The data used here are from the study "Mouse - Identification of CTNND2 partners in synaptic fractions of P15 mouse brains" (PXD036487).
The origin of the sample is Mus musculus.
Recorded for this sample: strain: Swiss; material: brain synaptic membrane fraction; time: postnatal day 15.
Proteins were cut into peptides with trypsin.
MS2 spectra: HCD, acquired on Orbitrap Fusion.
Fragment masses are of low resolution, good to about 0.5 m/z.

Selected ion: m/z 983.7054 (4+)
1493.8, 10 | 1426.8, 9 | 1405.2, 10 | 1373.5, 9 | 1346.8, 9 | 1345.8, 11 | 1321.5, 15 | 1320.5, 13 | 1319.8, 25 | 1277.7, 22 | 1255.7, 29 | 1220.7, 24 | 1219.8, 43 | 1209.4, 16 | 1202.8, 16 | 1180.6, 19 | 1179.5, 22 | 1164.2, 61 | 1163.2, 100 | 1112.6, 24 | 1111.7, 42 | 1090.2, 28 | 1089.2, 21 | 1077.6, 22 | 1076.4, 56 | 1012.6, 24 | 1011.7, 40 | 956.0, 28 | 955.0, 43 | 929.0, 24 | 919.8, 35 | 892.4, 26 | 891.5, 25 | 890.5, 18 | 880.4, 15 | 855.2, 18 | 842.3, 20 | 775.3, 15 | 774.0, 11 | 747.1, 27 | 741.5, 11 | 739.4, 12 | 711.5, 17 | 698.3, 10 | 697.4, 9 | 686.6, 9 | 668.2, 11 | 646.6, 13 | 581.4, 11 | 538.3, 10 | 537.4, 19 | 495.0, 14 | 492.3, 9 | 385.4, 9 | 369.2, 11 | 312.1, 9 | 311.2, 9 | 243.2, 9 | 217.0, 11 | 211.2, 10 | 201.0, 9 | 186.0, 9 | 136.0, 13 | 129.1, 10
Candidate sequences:
1. KFESINDESELEALCAEIASQHLATESPEGPKPCCR [90%]
Modifications: none
Calculated monoisotopic mass: 3930.8074 Da
Precursor error: -3.8 ppm
Share of listed intensity explained: 22%
Bond coverage: 11 of 35
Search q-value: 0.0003
Protein match: HECT domain E3 ubiquitin protein ligase 4 (Hectd4, E9Q2E4)
Position in protein: 4176-4211
Measured neutral mass: 3930.792 Da
Order not fixed by the main ion series: K1-F2, E3-S4, I5-E10, L14-C15, A19-E26, S27-R36
Annotated peaks: 492.3 -> b4 | 537.4 -> y10^2+ | 711.5 -> b12^2+ | 747.1 -> b13^2+ | 855.2 -> b15^2+ | 890.5 -> b16^2+ | 955.0 -> b17^2+ | 1011.7 -> b18^2+ | 1179.5 -> b10 | 1180.6 -> b10 M+1 | 1219.8 -> y34^3+ | 1320.5 -> y25^2+